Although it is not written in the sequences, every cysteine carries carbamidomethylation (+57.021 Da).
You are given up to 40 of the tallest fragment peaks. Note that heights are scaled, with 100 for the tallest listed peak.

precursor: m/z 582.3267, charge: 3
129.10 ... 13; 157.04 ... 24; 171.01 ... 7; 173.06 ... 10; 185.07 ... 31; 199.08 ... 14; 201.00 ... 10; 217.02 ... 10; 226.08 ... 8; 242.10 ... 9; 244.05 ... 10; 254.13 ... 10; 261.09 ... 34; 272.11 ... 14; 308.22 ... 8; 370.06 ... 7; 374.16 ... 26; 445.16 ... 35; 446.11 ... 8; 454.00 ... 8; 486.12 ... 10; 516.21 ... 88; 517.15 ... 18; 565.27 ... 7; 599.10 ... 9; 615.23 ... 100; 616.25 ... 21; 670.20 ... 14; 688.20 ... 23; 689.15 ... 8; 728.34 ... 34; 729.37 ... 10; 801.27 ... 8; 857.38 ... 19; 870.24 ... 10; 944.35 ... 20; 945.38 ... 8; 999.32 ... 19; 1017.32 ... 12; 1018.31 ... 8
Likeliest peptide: LASLSTDLSEIVAALNK, probability 99%
PTMs: none; Chemical formula: C76H133N19O27; Mass error: -2.0 ppm; Matched intensity: 80%; Taxon: Drosophila melanogaster; Residues the ladder does not order: L1-A2, L4-D7, N16-K17
Assignments:
mz,ion
157.04,a2
185.07,b2
244.05,a3 or y2-NH3
254.13,b3-H2O
261.09,y2
272.11,b3
308.22,y6++
374.16,y3
445.16,y4
446.11,y4 isotope
454.00,b5-H2O
516.21,y5
517.15,y5 isotope
615.23,y6
616.25,y6 isotope
670.20,b7-H2O
688.20,b7
689.15,b7 isotope
728.34,y7
729.37,y7 isotope
801.27,b8
857.38,y8
944.35,y9
945.38,y9 isotope
1017.32,b10
1018.31,b10 isotope

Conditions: Organisms in this study: Drosophila melanogaster and Homo sapiens. The sample: strain: S2. Cleavage enzyme: trypsin. Data acquired on Orbitrap Fusion. Expect fragment mass errors of up to 0.5 m/z.